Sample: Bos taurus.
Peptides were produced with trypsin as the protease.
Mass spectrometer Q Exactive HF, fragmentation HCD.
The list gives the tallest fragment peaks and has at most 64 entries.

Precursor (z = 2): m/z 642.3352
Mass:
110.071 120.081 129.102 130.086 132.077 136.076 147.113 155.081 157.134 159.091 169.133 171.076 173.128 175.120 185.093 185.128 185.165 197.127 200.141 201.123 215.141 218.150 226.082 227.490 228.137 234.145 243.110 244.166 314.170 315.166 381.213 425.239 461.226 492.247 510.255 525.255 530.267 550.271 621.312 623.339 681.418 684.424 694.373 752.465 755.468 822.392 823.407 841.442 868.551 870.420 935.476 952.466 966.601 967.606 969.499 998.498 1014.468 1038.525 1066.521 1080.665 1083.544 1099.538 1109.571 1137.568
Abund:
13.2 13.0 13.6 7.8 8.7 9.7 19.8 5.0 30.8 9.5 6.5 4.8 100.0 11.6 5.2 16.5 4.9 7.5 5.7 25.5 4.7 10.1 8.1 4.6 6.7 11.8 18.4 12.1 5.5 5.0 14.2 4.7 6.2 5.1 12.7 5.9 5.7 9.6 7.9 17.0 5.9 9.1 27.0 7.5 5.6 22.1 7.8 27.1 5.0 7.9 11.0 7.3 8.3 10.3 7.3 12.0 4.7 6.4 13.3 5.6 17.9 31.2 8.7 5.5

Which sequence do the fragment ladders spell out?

Precursor neutral mass is 1282.656 Da (m/z 642.3352, charge state 2+).

Reading the y ions from the C-terminus, with water plus a proton (19.018) as the start:
y1 147.113: +128.095 = K
y2 234.145: +87.032 = S
y3 381.213: +147.068 = F
y4 510.255: +129.042 = E
y5 623.339: +113.084 = L/I
y6 694.373: +71.034 = A
y7 841.442: +147.069 = F
y8 969.499: +128.057 = Q
y9 1083.544: +114.045 = N
From the last y ion to the intact peptide (MH+): 200.12 = a gap that may be L/I + S, or T + V (this step gives no order)

b fragments, read from the N-terminus, starting with one proton (1.007):
b2 201.123: +200.116 = a gap that may be L/I + S, or T + V (this step gives no order)
b3 315.166: +114.043 = N
b(n) 1137.568: +822.402 = unidentified residues
Last b ion to MH+ minus water: 128.08 = K

From these steps alone: [200.116 Da]NQFALEFSK. Read L as L or I.

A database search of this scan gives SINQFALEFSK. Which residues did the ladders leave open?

200.116 Da is SI, whose residues add up to 200.116.
Its calculated mass is 1282.656 Da, and the precursor gives 1282.656.

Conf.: 0.99
Labelled peaks: 147.113 = y1 | 234.145 = y2 | 381.213 = y3 | 510.255 = y4 | 623.339 = y5 | 694.373 = y6 | 841.442 = y7 | 969.499 = y8 | 1083.544 = y9 | 201.123 = b2 | 315.166 = b3 | 1137.568 = b10 | 129.102 = y1-18 | 130.086 = y1-17 | 492.247 = y4-18 | 952.466 = y8-17 | 1066.521 = y9-17 | 173.128 = a2 | 157.134 = int AL-28 | 185.128 = int AL | 243.110 = int NQ | 314.170 = int ALE | 120.081 = F immonium